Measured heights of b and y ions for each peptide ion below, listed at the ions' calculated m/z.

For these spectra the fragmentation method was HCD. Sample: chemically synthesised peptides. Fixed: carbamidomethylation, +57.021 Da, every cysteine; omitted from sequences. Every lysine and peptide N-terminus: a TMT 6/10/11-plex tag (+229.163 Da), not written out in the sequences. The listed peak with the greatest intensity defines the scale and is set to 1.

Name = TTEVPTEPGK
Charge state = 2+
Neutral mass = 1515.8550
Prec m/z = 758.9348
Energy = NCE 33
530.350 / 1.000 = y3
561.308 / 0.870 = b3
660.377 / 0.770 = b4
857.493 / 0.680 = y6
331.218 / 0.220 = b1
987.520 / 0.150 = b7
376.276 / 0.140 = y1
432.266 / 0.120 = b2
659.393 / 0.090 = y4
956.561 / 0.080 = y7
760.440 / 0.070 = y5
543.306 / 0.040 = y8++
1186.652 / 0.040 = y9
433.297 / 0.030 = y2
429.250 / 0.020 = y6++
757.429 / 0.020 = b5
1085.604 / 0.020 = y8
$$$$

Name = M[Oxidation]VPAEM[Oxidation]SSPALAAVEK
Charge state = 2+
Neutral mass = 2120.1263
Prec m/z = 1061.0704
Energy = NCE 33
476.274 / 1.000 = b2
377.206 / 0.910 = b1
376.276 / 0.810 = y1
1027.635 / 0.710 = y8
505.318 / 0.500 = y2
675.424 / 0.360 = y4
746.461 / 0.350 = y5
604.387 / 0.340 = y3
1114.667 / 0.260 = y9
1201.699 / 0.210 = y10
773.406 / 0.190 = b5
823.437 / 0.180 = y14++
1645.867 / 0.170 = y14
859.545 / 0.140 = y6
644.364 / 0.090 = b4
930.582 / 0.070 = y7
872.971 / 0.060 = y15++
1094.506 / 0.060 = b8
1348.734 / 0.050 = y11
$$$$

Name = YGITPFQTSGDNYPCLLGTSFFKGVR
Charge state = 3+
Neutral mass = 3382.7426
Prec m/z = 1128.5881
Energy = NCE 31
664.387 / 1.000 = b4
855.982 / 0.780 = y13++
1227.705 / 0.510 = y9
563.339 / 0.450 = b3
994.535 / 0.380 = y15++
1710.956 / 0.360 = y13
1036.567 / 0.330 = b7
1396.695 / 0.240 = b11
908.508 / 0.220 = b6
1340.789 / 0.220 = y10
1360.689 / 0.220 = y22++
1673.801 / 0.200 = b13
393.234 / 0.180 = b1
1137.614 / 0.170 = b8
937.513 / 0.160 = y14++
175.119 / 0.150 = y1
614.356 / 0.150 = y9++
450.255 / 0.130 = b2
1069.636 / 0.120 = y7
1510.738 / 0.120 = b12
331.209 / 0.100 = y3
1170.683 / 0.090 = y8
1224.646 / 0.090 = b9
670.898 / 0.080 = y10++
727.440 / 0.080 = y11++
1080.559 / 0.080 = y17++
1174.599 / 0.080 = y19++
1496.265 / 0.060 = y25++
1238.628 / 0.050 = y20++
1605.323 / 0.050 = b25++
835.535 / 0.040 = y5
1281.668 / 0.040 = b10
344.737 / 0.030 = y4++
585.845 / 0.030 = y8++
688.467 / 0.030 = y4
1052.048 / 0.030 = y16++
418.271 / 0.020 = y5++
491.805 / 0.020 = y6++
807.455 / 0.020 = y12++
1555.789 / 0.020 = b24++
1312.162 / 0.010 = y21++
$$$$

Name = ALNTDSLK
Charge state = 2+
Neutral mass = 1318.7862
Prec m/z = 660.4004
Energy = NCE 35
576.392 / 1.000 = y3
301.207 / 0.940 = b1
376.276 / 0.810 = y1
744.409 / 0.750 = b5
414.291 / 0.440 = b2
528.334 / 0.290 = b3
906.509 / 0.270 = y6
691.419 / 0.220 = y4
831.441 / 0.220 = b6
792.466 / 0.190 = y5
1019.593 / 0.190 = y7
489.360 / 0.180 = y2
944.525 / 0.140 = b7
629.382 / 0.130 = b4
$$$$

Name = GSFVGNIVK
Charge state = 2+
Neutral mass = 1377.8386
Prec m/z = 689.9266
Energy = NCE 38
376.276 / 1.000 = y1
521.292 / 0.510 = b3
791.425 / 0.470 = b6
475.344 / 0.440 = y2
374.224 / 0.380 = b2
759.493 / 0.380 = y5
620.361 / 0.340 = b4
904.509 / 0.250 = b7
287.192 / 0.230 = b1
677.382 / 0.170 = b5
1003.577 / 0.170 = b8
588.428 / 0.150 = y3
858.561 / 0.120 = y6
702.471 / 0.100 = y4
1005.629 / 0.060 = y7
1092.661 / 0.040 = y8
$$$$

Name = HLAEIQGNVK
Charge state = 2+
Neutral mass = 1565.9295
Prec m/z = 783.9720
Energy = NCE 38
367.229 / 1.000 = b1
376.276 / 0.770 = y1
480.313 / 0.530 = b2
680.393 / 0.490 = b4
646.409 / 0.330 = y4
551.350 / 0.300 = b3
774.467 / 0.270 = y5
1087.631 / 0.240 = y8
475.344 / 0.190 = y2
793.477 / 0.190 = b5
1200.715 / 0.190 = y9
887.551 / 0.170 = y6
921.536 / 0.110 = b6
1016.594 / 0.110 = y7
1092.600 / 0.100 = b8
589.387 / 0.090 = y3
1191.668 / 0.060 = b9
978.557 / 0.030 = b7
489.782 / 0.010 = b7++
$$$$

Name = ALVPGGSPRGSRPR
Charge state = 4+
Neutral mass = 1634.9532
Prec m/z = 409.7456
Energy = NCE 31
414.291 / 1.000 = b2
562.308 / 0.900 = y11++
375.207 / 0.640 = y11+++
513.781 / 0.460 = y10++
513.360 / 0.310 = b3
301.207 / 0.280 = b1
485.270 / 0.090 = y9++
175.119 / 0.030 = y1
272.172 / 0.030 = y2
611.842 / 0.020 = y12++
413.244 / 0.010 = y7++
572.326 / 0.010 = y5
668.384 / 0.010 = y13++
$$$$

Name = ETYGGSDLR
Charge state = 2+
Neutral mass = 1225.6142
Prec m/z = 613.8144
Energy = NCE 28
288.203 / 1.000 = y2
939.426 / 0.680 = b7
175.119 / 0.050 = y1
359.213 / 0.050 = b1
623.324 / 0.030 = b3
868.416 / 0.030 = y8
460.260 / 0.020 = b2
604.305 / 0.020 = y6
1052.510 / 0.020 = b8
680.345 / 0.010 = b4
767.368 / 0.010 = y7
824.399 / 0.010 = b6
$$$$

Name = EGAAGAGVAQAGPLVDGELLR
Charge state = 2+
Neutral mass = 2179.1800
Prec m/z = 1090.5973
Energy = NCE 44
587.351 / 1.000 = y5
743.389 / 0.650 = b7
175.119 / 0.630 = y1
487.271 / 0.540 = b3
416.234 / 0.430 = b2
359.213 / 0.380 = b1
615.330 / 0.350 = b5
558.308 / 0.310 = b4
686.367 / 0.280 = b6
842.457 / 0.260 = b8
401.287 / 0.220 = y3
913.494 / 0.170 = b9
1041.553 / 0.120 = b10
288.203 / 0.090 = y2
1068.605 / 0.060 = y10
1169.611 / 0.060 = b12
702.378 / 0.050 = y6
1011.583 / 0.050 = y9
1139.642 / 0.050 = y11
570.325 / 0.030 = y11++
801.446 / 0.030 = y7
1112.590 / 0.030 = b11
1338.738 / 0.030 = y13
1267.700 / 0.020 = y12
1494.828 / 0.020 = y15
1622.886 / 0.020 = y17
1821.982 / 0.020 = y20
$$$$

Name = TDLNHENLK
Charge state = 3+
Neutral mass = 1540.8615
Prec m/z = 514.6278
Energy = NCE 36
673.372 / 1.000 = b4
603.403 / 0.630 = y3
376.276 / 0.440 = y1
732.445 / 0.330 = y4
446.245 / 0.320 = b2
405.719 / 0.300 = b5++
470.240 / 0.250 = b6++
489.360 / 0.240 = y2
559.329 / 0.190 = b3
527.262 / 0.180 = b7++
435.256 / 0.140 = y5++
810.431 / 0.040 = b5
583.804 / 0.020 = b8++
869.504 / 0.020 = y5
492.277 / 0.010 = y6++
$$$$

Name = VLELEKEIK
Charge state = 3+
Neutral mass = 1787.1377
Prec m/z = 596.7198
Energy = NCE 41
329.239 / 1.000 = b1
376.276 / 0.960 = y1
730.460 / 0.670 = y8++
488.334 / 0.650 = y4++
609.397 / 0.610 = y6++
571.365 / 0.590 = b3
489.360 / 0.580 = y2
442.323 / 0.550 = b2
706.942 / 0.310 = b8++
618.402 / 0.300 = y3
650.400 / 0.300 = b7++
684.449 / 0.270 = b4
813.492 / 0.270 = b5
$$$$

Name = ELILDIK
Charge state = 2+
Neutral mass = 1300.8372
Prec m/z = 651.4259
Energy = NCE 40
359.213 / 1.000 = b1
489.360 / 0.900 = y2
472.297 / 0.870 = b2
813.492 / 0.650 = b5
376.276 / 0.610 = y1
585.381 / 0.590 = b3
717.471 / 0.360 = y4
604.387 / 0.300 = y3
698.465 / 0.200 = b4
830.555 / 0.170 = y5
943.639 / 0.130 = y6
926.576 / 0.070 = b6
$$$$